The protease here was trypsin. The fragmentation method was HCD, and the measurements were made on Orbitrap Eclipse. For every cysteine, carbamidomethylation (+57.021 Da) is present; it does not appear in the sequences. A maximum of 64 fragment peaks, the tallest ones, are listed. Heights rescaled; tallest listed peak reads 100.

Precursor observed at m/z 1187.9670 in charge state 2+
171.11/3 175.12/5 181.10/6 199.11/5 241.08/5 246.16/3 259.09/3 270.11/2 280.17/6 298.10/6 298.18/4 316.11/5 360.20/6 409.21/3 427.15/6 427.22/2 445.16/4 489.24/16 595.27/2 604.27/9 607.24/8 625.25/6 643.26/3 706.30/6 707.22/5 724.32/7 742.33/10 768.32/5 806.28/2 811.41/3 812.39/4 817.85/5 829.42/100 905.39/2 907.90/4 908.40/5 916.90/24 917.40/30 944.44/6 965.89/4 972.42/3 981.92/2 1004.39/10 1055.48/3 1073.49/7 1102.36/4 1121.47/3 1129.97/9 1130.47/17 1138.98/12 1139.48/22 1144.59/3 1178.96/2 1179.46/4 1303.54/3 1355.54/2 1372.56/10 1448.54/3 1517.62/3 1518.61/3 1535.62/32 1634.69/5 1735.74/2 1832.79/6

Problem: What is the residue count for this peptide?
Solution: Residues: 20.

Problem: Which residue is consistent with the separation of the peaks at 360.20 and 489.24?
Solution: Difference 129.04, in line with glutamate (E) (residue mass 129.04).

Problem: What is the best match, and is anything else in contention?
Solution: EGEEPTVYS(+79.97)DDEDPKDENAR
Posterior probability: 98%

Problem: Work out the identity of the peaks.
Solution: {"internal PT-CO": 171.11, "y1": 175.12, "internal PT-H2O": 181.10, "internal PT": 199.11, "internal EE-H2O": 241.08, "y2": 246.16, "internal EE": 259.09, "internal PTV-H2O": 280.17, "b3-H2O": 298.10, "internal PTV": 298.18, "b3": 316.11, "y3": 360.20, "b4-H2O": 427.15, "internal EPTV": 427.22, "b4": 445.16, "y4": 489.24, "y5": 604.27, "b6-H2O": 625.25, "b6": 643.26, "b7-H2O": 724.32, "b7": 742.33, "y13-H3PO4++": 768.32, "y7-H2O": 811.41, "y7-NH3": 812.39, "y14-H3PO4++": 817.85, "y7": 829.42, "b8": 905.39, "y16-H3PO4++": 916.90, "y16-H3PO4++ isotope": 917.40, "y8": 944.44, "y16++": 965.89, "y9-H2O": 1055.48, "y9": 1073.49, "parent-H3PO4++": 1138.98, "parent-H3PO4++ isotope": 1139.48, "parent-H2O++": 1178.96, "parent-NH3++": 1179.46, "y11": 1303.54, "y12-H3PO4": 1372.56, "b13-H3PO4": 1448.54, "y13-H3PO4": 1535.62, "y14-H3PO4": 1634.69, "y15-H3PO4": 1735.74, "y16-H3PO4": 1832.79}

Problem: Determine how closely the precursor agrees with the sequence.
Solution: From the calculated m/z, 1187.9634, an error of +3.1 ppm follows.

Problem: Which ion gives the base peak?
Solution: The ion observed at m/z 829.42 is y7. It represents the last 7 residues (PKDENAR), charge 1+.

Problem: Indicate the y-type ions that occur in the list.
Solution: y1, y2, y3, y4, y5, y7, y8, y9, y11 and y16.